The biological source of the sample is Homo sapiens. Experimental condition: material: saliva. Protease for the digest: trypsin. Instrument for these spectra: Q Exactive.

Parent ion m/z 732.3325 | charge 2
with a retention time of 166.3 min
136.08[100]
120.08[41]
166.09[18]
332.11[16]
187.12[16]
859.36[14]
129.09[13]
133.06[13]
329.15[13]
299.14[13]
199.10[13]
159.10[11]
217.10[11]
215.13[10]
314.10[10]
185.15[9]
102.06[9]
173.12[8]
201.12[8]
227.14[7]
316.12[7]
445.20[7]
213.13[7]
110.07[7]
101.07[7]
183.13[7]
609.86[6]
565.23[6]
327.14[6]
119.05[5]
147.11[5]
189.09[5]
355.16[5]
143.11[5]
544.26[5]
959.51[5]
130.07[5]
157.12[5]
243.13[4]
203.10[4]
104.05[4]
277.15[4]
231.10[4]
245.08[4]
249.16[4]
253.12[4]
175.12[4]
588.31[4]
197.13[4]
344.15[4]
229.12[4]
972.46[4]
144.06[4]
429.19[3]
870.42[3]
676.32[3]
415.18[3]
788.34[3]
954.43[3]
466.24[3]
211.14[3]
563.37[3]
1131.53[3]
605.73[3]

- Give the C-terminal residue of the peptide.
  F (phenylalanine).

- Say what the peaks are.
  * 166.09 = y(1) +F
* 329.15 = y(2) +Y
* 332.11 = b(3) +DTD
* 445.20 = b(4) +I
* 544.26 = b(5) +V
* 788.34 = b(7) +DE
* 859.36 = b(8) +A
* 972.46 = b(9) +I
* 314.10 = b(3)-18
* 954.43 = b(9)-18
* 189.09 = a(2)
* 201.12 = internal DI-28
* 229.12 = internal DI
* 245.08 = internal DE
* 249.16 = internal IY-28
* 277.15 = internal IY
* 316.12 = internal DEA
* 344.15 = internal VDE
* 415.18 = internal VDEA
* 102.06 = imm(E)
* 120.08 = imm(F)
* 136.08 = imm(Y)

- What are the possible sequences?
  DTDIVDEAIYYF (0.99)

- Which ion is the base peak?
  The ion observed at m/z 136.08 is imm(Y). It represents the immonium ion of tyrosine.

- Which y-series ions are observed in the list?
  y1 and y2.